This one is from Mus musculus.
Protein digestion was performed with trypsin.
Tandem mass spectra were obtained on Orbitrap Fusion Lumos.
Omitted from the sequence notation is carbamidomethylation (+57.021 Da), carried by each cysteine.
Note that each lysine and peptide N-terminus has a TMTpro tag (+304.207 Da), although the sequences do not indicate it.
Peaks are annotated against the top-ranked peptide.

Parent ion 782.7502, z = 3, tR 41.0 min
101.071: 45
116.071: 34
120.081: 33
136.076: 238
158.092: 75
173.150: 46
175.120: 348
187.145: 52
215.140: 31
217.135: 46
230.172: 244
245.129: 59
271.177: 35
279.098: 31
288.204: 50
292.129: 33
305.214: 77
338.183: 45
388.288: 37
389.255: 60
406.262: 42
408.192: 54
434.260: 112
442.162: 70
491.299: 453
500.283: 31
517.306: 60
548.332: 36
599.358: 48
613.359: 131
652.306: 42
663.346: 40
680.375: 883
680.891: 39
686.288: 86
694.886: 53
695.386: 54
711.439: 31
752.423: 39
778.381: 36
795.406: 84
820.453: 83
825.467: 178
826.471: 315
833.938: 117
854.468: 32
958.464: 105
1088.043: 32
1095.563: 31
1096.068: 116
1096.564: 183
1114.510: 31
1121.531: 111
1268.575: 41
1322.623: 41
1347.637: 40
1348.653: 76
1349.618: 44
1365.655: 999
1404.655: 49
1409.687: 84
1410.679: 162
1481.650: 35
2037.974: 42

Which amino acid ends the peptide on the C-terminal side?
R, arginine.

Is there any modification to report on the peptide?
No modification to report.

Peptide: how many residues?
Peptide length = 13 residues.

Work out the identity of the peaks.
175.12 (y1 +R), 288.20 (y2 +L), 389.26 (y3 +T), 517.31 (y4 +Q), 680.38 (y5 +Y), 795.41 (y6 +D), 958.46 (y7 +Y), 1121.53 (y8 +Y), 1365.66 (y10 +PF), 434.26 (b1 +E), 491.30 (b3^2 +KD), 613.36 (b5^2 +PF), 694.89 (b6^2 +Y), 833.94 (b8^2 +YD), 158.09 (y1-NH3), 271.18 (y2-NH3), 500.28 (y4-NH3), 663.35 (y5-NH3), 778.38 (y6-NH3), 1347.64 (y10-H2O), 406.26 (a1), 187.15 (TL-CO internal), 215.14 (TL internal), 217.14 (PF-CO internal), 245.13 (PF internal), 279.10 (YD internal), 292.13 (YQ internal), 408.19 (PFY internal), 442.16 (YYD internal), 686.29 (PFYYD internal), 101.07 (imm. Q), 120.08 (imm. F), 136.08 (imm. Y), 305.21 (intact tag), 695.39 (b6^2 iso1)

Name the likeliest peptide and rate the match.
EKDPFYYDYQTLR 0.99

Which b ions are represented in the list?
b1, b3, b5, b6 and b8.